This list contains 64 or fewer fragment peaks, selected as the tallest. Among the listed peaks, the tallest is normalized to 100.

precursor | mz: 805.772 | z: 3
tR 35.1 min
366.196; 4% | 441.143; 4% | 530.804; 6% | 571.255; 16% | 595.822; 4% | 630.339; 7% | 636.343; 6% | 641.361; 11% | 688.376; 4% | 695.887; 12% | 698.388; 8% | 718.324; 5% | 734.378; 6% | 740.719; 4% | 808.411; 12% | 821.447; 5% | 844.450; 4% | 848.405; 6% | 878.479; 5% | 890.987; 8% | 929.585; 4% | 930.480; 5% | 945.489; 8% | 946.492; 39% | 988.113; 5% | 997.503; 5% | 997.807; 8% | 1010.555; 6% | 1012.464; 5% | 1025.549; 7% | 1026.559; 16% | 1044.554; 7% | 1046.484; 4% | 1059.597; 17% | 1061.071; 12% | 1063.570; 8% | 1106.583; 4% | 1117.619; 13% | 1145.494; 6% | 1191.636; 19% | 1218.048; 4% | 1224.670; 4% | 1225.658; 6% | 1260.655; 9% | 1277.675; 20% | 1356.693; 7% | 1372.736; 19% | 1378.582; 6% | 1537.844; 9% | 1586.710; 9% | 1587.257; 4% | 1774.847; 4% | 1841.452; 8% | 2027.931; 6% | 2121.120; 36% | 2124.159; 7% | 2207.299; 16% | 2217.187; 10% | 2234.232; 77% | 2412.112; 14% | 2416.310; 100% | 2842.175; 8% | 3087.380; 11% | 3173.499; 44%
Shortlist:
1) VVQGKEPAHLMSLFGGKPMIIY	0.99
Modified residues: none | Explained intensity: 43% | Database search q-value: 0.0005 | Neutral mass: 2414.294 Da | Residues whose order the peaks leave open: Q3-E6, P7-H9, G16-K17, P18-I20
Interpreted peaks: 2234.232 is b21 | 946.492 is b9 | 2121.120 is b20 | 1277.675 is b12 | 1372.736 is b13-H2O | 1059.597 is b10 | 1117.619 is b21 2+ | 695.887 is b13 2+ | 1061.071 is b20 2+ | 641.361 is b6 | 2217.187 is y20 | 1260.655 is b12-NH3 | 1537.844 is b14 | 1025.549 is y9 | 630.339 is b12-H2O 2+ | 1356.693 is y12 | 636.343 is y5 | 1225.658 is y11 | 878.479 is y8 | 930.480 is b18-NH3 2+ | 821.447 is y7 | 595.822 is b11 2+

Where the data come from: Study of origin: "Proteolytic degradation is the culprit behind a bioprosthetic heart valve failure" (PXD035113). The sample originates from Homo sapiens. The digesting enzyme was trypsin. For these measurements the instrument was maXis.